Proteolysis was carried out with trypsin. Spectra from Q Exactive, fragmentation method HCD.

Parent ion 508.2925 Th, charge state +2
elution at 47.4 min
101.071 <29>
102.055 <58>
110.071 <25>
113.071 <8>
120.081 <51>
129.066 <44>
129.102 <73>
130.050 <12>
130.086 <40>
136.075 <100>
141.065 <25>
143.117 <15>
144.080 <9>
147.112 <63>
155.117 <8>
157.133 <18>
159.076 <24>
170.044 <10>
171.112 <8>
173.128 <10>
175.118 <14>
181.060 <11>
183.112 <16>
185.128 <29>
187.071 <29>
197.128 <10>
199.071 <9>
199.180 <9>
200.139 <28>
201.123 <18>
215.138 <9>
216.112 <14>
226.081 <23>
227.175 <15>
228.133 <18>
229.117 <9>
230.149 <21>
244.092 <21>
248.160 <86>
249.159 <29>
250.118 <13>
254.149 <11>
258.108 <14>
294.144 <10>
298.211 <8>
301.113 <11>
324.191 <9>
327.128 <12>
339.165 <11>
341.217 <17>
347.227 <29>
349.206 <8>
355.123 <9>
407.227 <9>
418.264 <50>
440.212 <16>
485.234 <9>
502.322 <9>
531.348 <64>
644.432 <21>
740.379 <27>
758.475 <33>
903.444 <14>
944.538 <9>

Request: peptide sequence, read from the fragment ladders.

Neutral mass 1014.570 Da (precursor m/z 508.2925, 2+).

Start at 19.018 (water plus a proton) and follow the y series from the C-terminus:
y1 147.112: +128.094 = K
y2 248.160: +101.048 = T
y3 347.227: +99.067 = V
y4 418.264: +71.037 = A
y5 531.348: +113.084 = L/I
y6 644.432: +113.084 = L/I
y7 758.475: +114.043 = N
y 944.538: +186.063 = tentatively W, or A + D, or E + G, order unknown
Spacing between the final y ion and MH+: 71.04 = A

b ladder as read from the N-terminus, with a proton (1.007) as the base:
b 129.066: +128.059 = tentatively Q, or A + G, order unknown
b 258.108: +129.042 = E
b 485.234: +227.126 = tentatively A + R, or L/I + N, or Q + V, order unknown

Across the two ladders, b 129.066 to the complement of y 944.538: 57.02 = G

The match is the peptide AGENLLAVTK. Its calculated mass is 1014.571 Da. The mass differences alone cannot distinguish L from I.

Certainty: 99%
Peak identities: 147.11 -> y1, 248.16 -> y2, 347.23 -> y3, 418.26 -> y4, 531.35 -> y5, 644.43 -> y6, 758.48 -> y7, 944.54 -> y9, 129.07 -> b2, 258.11 -> b3, 485.23 -> b5, 129.10 -> y1-H2O, 130.09 -> y1-NH3, 230.15 -> y2-H2O, 355.12 -> b4-NH3, 101.07 -> a2, 298.21 -> int LLA, 301.11 -> int GEN, 341.22 -> int NLL, 102.06 -> Imm-E